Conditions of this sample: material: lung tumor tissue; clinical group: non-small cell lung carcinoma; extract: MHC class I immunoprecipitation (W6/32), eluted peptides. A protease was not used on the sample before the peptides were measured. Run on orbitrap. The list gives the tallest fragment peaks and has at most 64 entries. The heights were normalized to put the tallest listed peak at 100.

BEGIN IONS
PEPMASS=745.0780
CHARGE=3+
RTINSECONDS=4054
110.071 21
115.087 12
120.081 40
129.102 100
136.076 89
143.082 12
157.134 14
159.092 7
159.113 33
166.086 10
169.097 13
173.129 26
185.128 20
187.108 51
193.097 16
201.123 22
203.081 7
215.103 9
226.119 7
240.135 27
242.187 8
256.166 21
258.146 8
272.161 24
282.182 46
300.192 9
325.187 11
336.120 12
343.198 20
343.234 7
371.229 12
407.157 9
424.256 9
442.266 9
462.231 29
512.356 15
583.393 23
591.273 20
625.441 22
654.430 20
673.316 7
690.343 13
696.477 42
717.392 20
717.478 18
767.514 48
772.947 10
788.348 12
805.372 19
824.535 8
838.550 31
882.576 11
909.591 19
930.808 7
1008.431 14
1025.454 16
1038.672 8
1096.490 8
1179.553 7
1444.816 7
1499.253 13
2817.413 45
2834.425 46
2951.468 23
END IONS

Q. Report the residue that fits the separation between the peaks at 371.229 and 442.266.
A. With a residue mass of 71.037, alanine (A) matches the gap of 71.037.

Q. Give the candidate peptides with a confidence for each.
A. VSLAALKKALAAAGYDVEKNNS, confident

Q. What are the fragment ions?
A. 462.231 y4, 591.273 y5, 690.343 y6, 805.372 y7, 1025.454 y9, 1096.490 y10, 187.108 b2, 300.192 b3, 371.229 b4, 442.266 b5, 882.576 b9, 673.316 y6-17, 788.348 y7-17, 1008.431 y9-17, 169.097 b2-18, 282.182 b3-18, 424.256 b5-18, 159.113 a2, 343.234 a4, 256.166 int LAA, 272.161 int SLA, 336.120 int GYD, 343.198 int SLAA, 407.157 int AGYD, 136.076 immonium Y

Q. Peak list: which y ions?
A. y4, y5, y6, y7, y9 and y10.

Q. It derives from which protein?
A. Histone H1.4 (H1-4, P10412), residues 57 to 78 (other genes whose proteins hold it: 3).